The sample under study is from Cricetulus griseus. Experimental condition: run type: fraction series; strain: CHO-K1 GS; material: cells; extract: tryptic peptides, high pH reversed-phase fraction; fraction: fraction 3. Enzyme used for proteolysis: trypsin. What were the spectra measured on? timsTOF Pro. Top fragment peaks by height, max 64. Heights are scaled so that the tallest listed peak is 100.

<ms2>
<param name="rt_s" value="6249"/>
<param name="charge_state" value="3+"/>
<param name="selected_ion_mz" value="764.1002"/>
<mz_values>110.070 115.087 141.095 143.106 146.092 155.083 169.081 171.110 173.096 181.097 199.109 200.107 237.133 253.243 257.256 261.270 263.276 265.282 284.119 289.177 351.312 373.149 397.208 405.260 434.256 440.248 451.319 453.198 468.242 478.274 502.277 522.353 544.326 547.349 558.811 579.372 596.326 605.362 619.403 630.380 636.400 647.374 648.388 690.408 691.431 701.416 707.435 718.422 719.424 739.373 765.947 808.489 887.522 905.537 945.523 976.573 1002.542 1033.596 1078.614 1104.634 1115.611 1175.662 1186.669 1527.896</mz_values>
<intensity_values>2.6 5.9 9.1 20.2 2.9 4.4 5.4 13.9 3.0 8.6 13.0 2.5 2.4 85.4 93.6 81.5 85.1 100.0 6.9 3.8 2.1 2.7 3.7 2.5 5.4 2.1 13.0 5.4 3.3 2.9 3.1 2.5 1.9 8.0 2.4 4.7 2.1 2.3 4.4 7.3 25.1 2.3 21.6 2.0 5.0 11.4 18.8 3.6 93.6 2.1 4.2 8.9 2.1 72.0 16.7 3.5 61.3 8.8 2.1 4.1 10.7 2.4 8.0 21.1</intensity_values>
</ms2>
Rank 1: [TMTpro]-ELTAPEGLAAGAPTAGQK[TMTpro]
Chance of being right: 0.99
Chemical formula: C88[13C]14H170N22[15N]4O32
Intensity explained: 39%
Backbone bonds with an ion: 15 of 17
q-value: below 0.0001
Observed mass: 2289.279 Da
Assignments:
397.208  internal PEGL
434.256  b1
451.319  y1
468.242  internal PEGLA
579.372  y2
630.380  b3-H2O
636.400  y3
648.388  b3
690.408  y4-NH3
691.431  a4
701.416  b4-H2O
707.435  y4
719.424  b4
808.489  y5
887.522  y6-H2O
905.537  y6
945.523  b6
976.573  y7
1002.542  b7
1033.596  y8
1104.634  y9
1175.662  y10
1186.669  b9